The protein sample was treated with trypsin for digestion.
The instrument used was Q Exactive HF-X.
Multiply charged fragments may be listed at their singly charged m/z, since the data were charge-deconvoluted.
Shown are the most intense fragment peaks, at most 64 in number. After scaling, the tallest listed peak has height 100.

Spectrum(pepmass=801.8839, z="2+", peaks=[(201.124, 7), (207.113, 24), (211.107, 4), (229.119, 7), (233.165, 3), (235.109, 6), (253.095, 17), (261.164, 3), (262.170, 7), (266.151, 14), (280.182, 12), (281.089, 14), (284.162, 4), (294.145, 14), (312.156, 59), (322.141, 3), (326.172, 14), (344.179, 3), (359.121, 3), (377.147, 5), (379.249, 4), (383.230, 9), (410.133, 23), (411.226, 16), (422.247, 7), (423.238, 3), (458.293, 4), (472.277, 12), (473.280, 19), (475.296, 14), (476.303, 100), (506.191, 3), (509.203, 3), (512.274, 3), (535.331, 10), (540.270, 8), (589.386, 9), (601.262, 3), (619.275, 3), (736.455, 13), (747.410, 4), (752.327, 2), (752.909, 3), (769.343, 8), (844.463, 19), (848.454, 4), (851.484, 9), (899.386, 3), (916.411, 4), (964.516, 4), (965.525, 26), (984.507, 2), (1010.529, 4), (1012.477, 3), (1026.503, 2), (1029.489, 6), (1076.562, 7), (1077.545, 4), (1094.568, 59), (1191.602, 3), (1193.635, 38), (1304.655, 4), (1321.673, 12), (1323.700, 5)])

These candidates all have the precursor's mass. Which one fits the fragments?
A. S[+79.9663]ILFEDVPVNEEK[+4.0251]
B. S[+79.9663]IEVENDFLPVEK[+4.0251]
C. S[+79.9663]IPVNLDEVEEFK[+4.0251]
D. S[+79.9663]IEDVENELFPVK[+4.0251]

Result: B, S[+79.9663]IEVENDFLPVEK[+4.0251].

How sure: 99%
Identified fragments: 201.12 EV-CO internal, 211.11 EV-H2O internal, 229.12 EV internal, 253.10 a2, 262.17 y2-H2O, 280.18 y2, 281.09 b2, 312.16 b3-H3PO4, 326.17 PVE internal, 359.12 END internal, 377.15 NDF internal, 379.25 y3, 410.13 b3, 411.23 b4-H3PO4, 458.29 y4-H2O, 476.30 y4, 506.19 ENDF internal, 509.20 b4, 540.27 b5-H3PO4, 589.39 y5, 736.46 y6, 769.34 b7-H3PO4, 851.48 y7, 916.41 b8-H3PO4, 965.53 y8, 1029.49 b9-H3PO4, 1076.56 y9-H2O, 1077.55 y9-NH3, 1094.57 y9, 1193.64 y10